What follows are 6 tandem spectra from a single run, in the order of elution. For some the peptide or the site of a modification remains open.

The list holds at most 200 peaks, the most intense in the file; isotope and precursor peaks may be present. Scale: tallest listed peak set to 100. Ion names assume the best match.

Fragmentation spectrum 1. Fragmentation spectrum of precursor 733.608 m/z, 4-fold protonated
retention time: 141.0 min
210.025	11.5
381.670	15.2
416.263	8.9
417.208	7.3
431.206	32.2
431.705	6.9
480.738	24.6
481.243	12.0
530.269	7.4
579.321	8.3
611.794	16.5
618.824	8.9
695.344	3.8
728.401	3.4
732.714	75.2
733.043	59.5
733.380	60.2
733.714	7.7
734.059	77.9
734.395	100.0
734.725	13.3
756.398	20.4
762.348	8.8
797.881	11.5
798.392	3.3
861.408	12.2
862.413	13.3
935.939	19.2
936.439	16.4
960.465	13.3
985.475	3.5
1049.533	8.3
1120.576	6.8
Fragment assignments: 431.206 is b8²⁺; 480.738 is b9²⁺; 935.939 is y17²⁺; 936.439 is y17²⁺ 13C; 381.670 is b7²⁺; 862.413 is y16²⁺; 960.465 is b9; 861.408 is b8; 481.243 is b9²⁺ 13C; 797.881 is y15²⁺; 416.263 is y4; 762.348 is b7; 579.321 is y5; 1049.533 is y10; 530.269 is b10²⁺; 431.705 is b8²⁺ 13C; 1120.576 is y11; 985.475 is y18²⁺
Possible identities:
1. LAMHGHDVVVFEAC(cam)DKAGGLNEYGIAR picked at isotope +2 | probable, 90%
Modified residues: carbamidomethylation on C14
Protein's organism: Pseudomonas putida

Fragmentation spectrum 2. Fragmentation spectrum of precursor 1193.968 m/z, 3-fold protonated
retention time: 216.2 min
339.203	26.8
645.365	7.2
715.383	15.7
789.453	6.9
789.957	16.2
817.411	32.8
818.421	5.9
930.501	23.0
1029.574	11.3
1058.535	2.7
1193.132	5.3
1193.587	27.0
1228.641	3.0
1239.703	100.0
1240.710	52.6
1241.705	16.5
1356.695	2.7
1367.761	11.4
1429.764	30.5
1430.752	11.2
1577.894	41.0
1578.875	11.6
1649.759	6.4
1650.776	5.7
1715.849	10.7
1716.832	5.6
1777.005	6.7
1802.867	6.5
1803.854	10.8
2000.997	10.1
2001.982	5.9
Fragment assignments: 1239.703 is y12; 1240.710 is y12 13C; 1577.894 is y15; 817.411 is y8; 339.203 is internal PIQ; 930.501 is y9; 1241.705 is y12 13C2; 789.957 is y15²⁺ 13C; 1367.761 is y13; 1029.574 is y10; 1715.849 is b15; 2000.997 is b18; 645.365 is y6; 789.453 is y15²⁺; 1802.867 is b16; 818.421 is y8 13C; 1228.641 is b11; 1356.695 is b12; 1058.535 is b9
Possible identities:
1. QFREGAQQLGLQLMDSPTPIQPIVIGDSAQALR picked at isotope +2 | uncertain, 45%
2. QFREGAQQIGLQLMDSPTPIQPIVIGDSAQALR picked at isotope +2 | uncertain, 45%
Mass alone cannot separate the I and L versions.

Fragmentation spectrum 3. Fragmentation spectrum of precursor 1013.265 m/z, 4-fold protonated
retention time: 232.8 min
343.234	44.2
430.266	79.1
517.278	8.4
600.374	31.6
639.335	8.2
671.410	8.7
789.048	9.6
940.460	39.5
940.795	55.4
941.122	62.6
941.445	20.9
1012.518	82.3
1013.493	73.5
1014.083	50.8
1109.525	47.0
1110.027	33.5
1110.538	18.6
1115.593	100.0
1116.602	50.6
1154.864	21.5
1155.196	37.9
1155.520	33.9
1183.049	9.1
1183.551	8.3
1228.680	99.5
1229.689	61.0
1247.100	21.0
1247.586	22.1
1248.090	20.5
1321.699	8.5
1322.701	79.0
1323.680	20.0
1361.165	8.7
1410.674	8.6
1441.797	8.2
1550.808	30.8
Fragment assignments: 1115.593 is y11; 1228.680 is y12; 1012.518 is p⁴⁺; 430.266 is y4; 941.122 is b25³⁺ 13C2; 1229.689 is y12 13C; 940.795 is b25³⁺ 13C; 1116.602 is y11 13C; 1109.525 is b20²⁺; 343.234 is y3; 940.460 is b25³⁺; 1110.027 is b20²⁺ 13C; 600.374 is y6; 1247.100 is b22²⁺; 1110.538 is b20²⁺ 13C2; 789.048 is b21³⁺; 1183.049 is b21²⁺; 671.410 is y7; 1183.551 is b21²⁺ 13C; 1441.797 is y14
Possible identities:
1. SFLEEKLPGSRVEVEGEGC(cam)NFQLNVISDELAGLSPVK picked at isotope +3 | favoured, 70%
2. SFLEEKLPGSRVEVEGEGC(cam)NFQLN(deam)VISDELAGLSPVK picked at isotope +2 | outside chance, 10%
3. SFLEEKLPGSRVEVEGEGC(cam)NFQ(deam)LNVISDELAGLSPVK picked at isotope +2 | outside chance, 5%
The 1 Da shift has two readings: isotope or deamidation.
Protein's organism: Pseudomonas putida

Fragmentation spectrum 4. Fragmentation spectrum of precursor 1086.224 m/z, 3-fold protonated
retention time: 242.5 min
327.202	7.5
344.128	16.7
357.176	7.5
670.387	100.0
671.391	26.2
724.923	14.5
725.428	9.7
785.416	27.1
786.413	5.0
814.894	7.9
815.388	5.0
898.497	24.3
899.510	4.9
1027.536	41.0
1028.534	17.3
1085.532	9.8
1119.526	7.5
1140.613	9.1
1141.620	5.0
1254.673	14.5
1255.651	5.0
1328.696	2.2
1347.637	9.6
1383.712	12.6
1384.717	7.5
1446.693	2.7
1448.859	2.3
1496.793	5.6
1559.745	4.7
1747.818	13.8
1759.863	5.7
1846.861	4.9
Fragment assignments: 670.387 is y7; 1027.536 is y10; 785.416 is y8; 671.391 is y7 13C; 898.497 is y9; 1028.534 is y10 13C; 344.128 is internal PMD; 1254.673 is y12; 1383.712 is y13; 1140.613 is y11; 814.894 is b15-H2O²⁺; 357.176 is internal LEN; 1384.717 is y13 13C; 1759.863 is b16; 1496.793 is y14; 786.413 is y8 13C; 1141.620 is y11 13C; 1559.745 is b14
Possible identities:
1. VSAPMDPSQRVDYLSILENLEIDPGQAVAK picked at isotope +1 | probable, 90%
Modified residues: none
Protein's organism: Pseudomonas putida

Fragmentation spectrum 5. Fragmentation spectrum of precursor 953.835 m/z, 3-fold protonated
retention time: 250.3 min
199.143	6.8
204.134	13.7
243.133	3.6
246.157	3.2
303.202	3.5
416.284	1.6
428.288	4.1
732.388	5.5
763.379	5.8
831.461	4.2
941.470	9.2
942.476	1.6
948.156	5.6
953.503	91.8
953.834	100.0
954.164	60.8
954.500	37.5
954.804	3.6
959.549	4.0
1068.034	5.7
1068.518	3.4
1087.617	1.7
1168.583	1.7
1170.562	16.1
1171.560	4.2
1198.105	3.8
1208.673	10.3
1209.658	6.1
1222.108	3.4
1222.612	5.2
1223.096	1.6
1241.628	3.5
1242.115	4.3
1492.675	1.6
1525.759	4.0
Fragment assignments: 953.834 is p³⁺ 13C; 953.503 is p³⁺; 954.164 is p³⁺ 13C2; 954.500 is p³⁺ 13C3; 204.134 is y2; 941.470 is b9; 763.379 is b14²⁺; 732.388 is y7; 1222.612 is b22²⁺ 13C; 831.461 is y8; 1525.759 is b14; 959.549 is y9; 243.133 is internal LE; 303.202 is y3; 1222.108 is b22²⁺; 1087.617 is y10; 1168.583 is b11; 416.284 is y4; 942.476 is b9 13C
Possible identities:
1. LGRGVDDLDLNLEDFVQKVNSDLVGK picked at isotope +1 | probable, 90%
Modified residues: none
Protein's organism: Pseudomonas putida

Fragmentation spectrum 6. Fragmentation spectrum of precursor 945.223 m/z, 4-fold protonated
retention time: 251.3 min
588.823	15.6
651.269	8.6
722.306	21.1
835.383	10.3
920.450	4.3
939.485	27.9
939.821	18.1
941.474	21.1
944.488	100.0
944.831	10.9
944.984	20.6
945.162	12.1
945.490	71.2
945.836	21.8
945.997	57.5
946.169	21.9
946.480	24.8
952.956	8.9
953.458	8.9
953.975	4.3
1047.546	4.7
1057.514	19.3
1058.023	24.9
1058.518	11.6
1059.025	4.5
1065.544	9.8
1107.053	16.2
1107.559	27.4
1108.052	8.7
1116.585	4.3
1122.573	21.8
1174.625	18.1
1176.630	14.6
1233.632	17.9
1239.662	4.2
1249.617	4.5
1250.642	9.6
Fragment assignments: 722.306 is y6; 835.383 is y7; 1065.544 is b9; 1250.642 is b23²⁺; 651.269 is y5; 1047.546 is b9-H2O; 1249.617 is b11; 920.450 is b8-NH3
Possible identities:
1. TLC(cam)QHLLAQPSPFTNAVHLATQAQEALLAC(cam)GMQR picked at isotope +2 | outside chance, 30%
2. TLC(cam)QHLLAQPSPFTNAVHLATQAQ(deam)EALLAC(cam)GMQR picked at isotope +1 | outside chance, 15%
3. TLC(cam)QHLLAQPSPFTN(deam)AVHLATQAQEALLAC(cam)GMQR picked at isotope +1 | outside chance, 10%
The 1 Da shift has two readings: isotope or deamidation.

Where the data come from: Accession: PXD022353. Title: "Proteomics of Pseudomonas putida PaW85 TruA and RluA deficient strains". The sample originates from Pseudomonas putida KT2440. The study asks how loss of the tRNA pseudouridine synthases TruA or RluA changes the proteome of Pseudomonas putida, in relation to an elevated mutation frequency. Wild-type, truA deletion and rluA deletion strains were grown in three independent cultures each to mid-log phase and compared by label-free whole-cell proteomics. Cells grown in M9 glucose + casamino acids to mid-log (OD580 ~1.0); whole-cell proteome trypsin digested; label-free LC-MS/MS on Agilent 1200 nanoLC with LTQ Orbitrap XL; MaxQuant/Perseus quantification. Conditions of this sample: strain: PaW85 (KT2440 isogenic); material: whole cells; genotype: truA deletion; medium: M9 glucose + casamino acids; time: mid-log phase. Digestion: trypsin. Which instrument? LTQ Orbitrap XL.